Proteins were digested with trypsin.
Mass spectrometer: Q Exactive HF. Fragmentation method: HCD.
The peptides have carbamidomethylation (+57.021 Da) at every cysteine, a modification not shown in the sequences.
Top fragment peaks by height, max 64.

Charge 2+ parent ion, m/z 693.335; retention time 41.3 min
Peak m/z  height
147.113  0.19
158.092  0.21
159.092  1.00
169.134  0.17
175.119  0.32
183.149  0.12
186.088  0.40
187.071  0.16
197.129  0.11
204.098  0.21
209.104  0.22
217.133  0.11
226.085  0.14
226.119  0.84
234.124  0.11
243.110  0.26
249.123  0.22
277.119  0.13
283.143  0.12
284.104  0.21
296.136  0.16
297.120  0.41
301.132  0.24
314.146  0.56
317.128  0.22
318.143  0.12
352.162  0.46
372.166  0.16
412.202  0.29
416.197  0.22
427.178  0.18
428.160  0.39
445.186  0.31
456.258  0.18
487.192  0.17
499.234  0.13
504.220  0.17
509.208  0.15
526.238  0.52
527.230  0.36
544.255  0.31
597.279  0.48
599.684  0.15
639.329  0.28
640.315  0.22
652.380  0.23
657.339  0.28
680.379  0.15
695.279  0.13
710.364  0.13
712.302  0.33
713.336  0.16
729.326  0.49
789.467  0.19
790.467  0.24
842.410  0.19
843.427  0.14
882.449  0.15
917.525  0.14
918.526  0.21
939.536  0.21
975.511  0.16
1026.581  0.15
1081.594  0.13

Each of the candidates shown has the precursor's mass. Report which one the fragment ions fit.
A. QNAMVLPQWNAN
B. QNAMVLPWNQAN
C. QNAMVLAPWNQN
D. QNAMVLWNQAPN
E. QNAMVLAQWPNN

Choice A, QNAMVLPQWNAN. Count the b and y ions that match: 11 for A, 8 for B, 7 for C, 8 for D and 7 for E.

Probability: 0.99
Peak assignments: 159.092 Imm-W; 186.088 y2-H2O+; 187.071 y2-NH3+; 204.098 y2+; 226.085 b2-NH3+; 226.119 internal-PQ; 243.110 b2+; 296.136 b3-H2O+; 297.120 b3-NH3+; 301.132 internal-WN; 314.146 b3+; 317.128 internal-NAM; 318.143 y3+; 372.166 internal-WNA; 416.197 internal-NAMV; 427.178 b4-H2O+; 428.160 b4-NH3+; 445.186 b4+; 487.192 y4-NH3+; 504.220 y4+; 526.238 internal-PQWN; 527.230 b5-NH3+; 544.255 b5+; 597.279 internal-PQWNA; 639.329 b6-H2O+; 640.315 b6-NH3+; 657.339 b6+; 712.302 y6-NH3+; 729.326 y6+; 842.410 y7+; 882.449 b8+